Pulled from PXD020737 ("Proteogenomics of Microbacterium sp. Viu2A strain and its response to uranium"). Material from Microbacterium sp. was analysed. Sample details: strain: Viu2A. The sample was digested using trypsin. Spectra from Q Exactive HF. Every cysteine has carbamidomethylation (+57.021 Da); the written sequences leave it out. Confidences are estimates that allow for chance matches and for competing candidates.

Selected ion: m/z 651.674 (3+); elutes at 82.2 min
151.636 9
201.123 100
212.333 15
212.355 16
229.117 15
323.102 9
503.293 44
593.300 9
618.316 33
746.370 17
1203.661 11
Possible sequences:
#1 DLGLDVHAITATGADGAVTR | 0.60
#2 another sequence or form | 0.40
Ions assigned:
201.123,a(2)
229.117,b(2)
503.293,y(5)
618.316,y(6)
746.370,y(8)